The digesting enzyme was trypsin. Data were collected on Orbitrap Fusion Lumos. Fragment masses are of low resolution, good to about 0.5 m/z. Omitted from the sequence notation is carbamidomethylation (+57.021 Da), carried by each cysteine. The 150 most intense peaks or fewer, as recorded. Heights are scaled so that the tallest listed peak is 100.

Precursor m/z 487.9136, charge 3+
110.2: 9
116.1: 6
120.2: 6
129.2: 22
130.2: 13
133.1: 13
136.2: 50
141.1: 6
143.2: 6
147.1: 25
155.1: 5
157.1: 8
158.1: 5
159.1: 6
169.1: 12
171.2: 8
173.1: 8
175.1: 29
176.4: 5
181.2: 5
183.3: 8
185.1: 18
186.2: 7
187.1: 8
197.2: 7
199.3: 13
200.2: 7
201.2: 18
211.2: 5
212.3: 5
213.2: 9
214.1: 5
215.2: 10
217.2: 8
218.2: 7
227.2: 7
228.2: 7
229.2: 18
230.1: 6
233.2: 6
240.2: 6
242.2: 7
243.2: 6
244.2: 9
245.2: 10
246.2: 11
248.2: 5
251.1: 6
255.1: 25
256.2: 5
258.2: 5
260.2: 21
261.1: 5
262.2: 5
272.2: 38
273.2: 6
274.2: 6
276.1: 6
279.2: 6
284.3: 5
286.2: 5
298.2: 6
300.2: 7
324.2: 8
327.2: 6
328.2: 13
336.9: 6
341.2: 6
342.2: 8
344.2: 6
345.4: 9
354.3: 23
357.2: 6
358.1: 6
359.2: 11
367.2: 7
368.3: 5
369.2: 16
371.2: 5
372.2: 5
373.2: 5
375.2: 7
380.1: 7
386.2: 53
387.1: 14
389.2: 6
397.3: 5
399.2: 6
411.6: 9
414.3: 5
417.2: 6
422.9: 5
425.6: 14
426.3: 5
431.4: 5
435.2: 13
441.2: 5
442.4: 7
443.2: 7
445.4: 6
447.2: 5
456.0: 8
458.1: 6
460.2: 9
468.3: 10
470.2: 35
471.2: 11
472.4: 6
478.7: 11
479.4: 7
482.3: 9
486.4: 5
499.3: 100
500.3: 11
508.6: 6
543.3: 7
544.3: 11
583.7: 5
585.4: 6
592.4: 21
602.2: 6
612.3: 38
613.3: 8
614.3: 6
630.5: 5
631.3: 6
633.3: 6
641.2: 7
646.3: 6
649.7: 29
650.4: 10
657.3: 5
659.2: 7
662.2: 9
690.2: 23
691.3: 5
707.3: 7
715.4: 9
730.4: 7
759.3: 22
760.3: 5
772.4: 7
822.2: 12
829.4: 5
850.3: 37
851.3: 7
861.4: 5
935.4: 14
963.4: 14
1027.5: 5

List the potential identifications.
YDRPTGCLLNPR (99%)

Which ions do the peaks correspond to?
499.3 -> y4, 386.2 -> y3, 136.2 -> imm. Y, 612.3 -> y5, 272.2 -> y2, 850.3 -> b7, 649.7 -> y11(2+), 175.1 -> y1, 255.1 -> y2-NH3, 690.2 -> b6, 592.4 -> y10(2+), 369.2 -> y3-NH3, 425.6 -> b7(2+), 387.1 -> y3 isotope, 963.4 -> b8, 435.2 -> b3, 500.3 -> y4 isotope, 613.3 -> y5 isotope, 772.4 -> y6, 851.3 -> b7 isotope, 251.1 -> a2, 633.3 -> b5, 279.2 -> b2, 829.4 -> y7, 1027.5 -> y9, 691.3 -> b6 isotope

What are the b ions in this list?
b2, b3, b5, b6, b7 and b8.